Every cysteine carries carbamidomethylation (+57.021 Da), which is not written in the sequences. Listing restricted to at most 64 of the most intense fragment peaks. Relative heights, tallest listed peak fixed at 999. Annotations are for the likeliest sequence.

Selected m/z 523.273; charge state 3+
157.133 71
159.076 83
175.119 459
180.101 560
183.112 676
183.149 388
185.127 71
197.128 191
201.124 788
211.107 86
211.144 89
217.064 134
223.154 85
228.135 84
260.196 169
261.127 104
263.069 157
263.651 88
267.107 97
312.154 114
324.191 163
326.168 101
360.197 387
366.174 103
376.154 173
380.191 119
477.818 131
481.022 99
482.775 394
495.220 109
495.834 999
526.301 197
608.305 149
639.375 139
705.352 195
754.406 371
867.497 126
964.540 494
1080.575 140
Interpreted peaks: 260.20 [y2+]; 526.30 [y4+]; 263.65 [y4++]; 639.38 [y5+]; 754.41 [y6+]; 867.50 [y7+]; 964.54 [y8+]; 482.78 [y8++]; 211.11 [b2-H2O+]; 324.19 [b3-H2O+]; 201.12 [a2+]; 326.17 [int(DPI)]; 366.17 [int(DIH)]; 376.15 [int(LM(+15.99)D)]; 380.19 [int(IHE)]; 495.22 [int(DIHE)]; 705.35 [int(PIDIHE)]
Call: EVLM(+15.99)DPIDIHELK (99%)
Chemical formula: C69H114N16O23S | Monoisotopic mass: 1566.7963 Da | Share of listed intensity explained: 42% | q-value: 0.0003 | From protein: Fumarate hydratase class I (PA4333, Q9HW68) | Residues: 207-219 | Taxon: Pseudomonas aeruginosa | Neutral mass: 1566.797 Da | Stretches of unproven order: E1-D5, H10-E11, L12-K13

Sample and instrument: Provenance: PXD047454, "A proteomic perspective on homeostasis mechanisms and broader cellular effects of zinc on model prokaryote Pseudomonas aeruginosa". Sample source (organism): Pseudomonas aeruginosa PAO1. Sample conditions: material: cells; medium: M9 minimal medium; time: 16 h (mid-log phase). Protease: trypsin. What were the spectra measured on? Q Exactive.